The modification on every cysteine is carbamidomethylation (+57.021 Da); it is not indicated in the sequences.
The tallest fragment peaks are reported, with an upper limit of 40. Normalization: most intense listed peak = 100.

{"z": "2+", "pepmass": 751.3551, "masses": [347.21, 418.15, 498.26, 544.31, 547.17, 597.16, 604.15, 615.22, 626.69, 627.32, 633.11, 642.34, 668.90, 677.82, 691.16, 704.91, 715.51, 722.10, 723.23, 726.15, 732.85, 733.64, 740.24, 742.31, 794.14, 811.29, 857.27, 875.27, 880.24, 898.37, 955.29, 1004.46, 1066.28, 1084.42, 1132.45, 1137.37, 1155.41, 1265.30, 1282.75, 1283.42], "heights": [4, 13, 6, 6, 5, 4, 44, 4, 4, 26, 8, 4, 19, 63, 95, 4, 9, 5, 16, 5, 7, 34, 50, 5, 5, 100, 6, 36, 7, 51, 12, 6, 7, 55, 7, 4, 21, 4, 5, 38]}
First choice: LQQQELASGEAQAE, 99%
Monoisotopic mass: 1500.7056 Da | Mass error: -6.6 ppm | Cleavages seen: 10 of 13 | Organism: Oryza sativa | Precursor neutral mass: 1500.696 Da | Residues the ladder does not order: L1-Q3, A13-E14
Peak assignments: 811.29 (b7), 691.16 (y7), 1084.42 (b10), 898.37 (b8), 740.24 (b6), 604.15 (y6), 1283.42 (b12), 875.27 (y9), 627.32 (b5), 1155.41 (b11), 723.23 (b6-NH3), 418.15 (y4), 955.29 (b9), 1066.28 (b10-H2O), 880.24 (b8-H2O), 1132.45 (y11), 1004.46 (y10), 498.26 (b4), 857.27 (y9-H2O), 742.31 (precursor-H2O++), 547.17 (y5), 1137.37 (b11-H2O), 347.21 (y3)

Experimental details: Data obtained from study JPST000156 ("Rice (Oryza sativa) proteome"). Sample: Oryza sativa. The sample: material: undifferentiated cultured cells; extract: tryptic digest; fraction: IEF fraction 1. The enzyme used for digestion was trypsin. The instrument was LTQ Orbitrap. Fragment masses are of low resolution, good to about 0.5 m/z.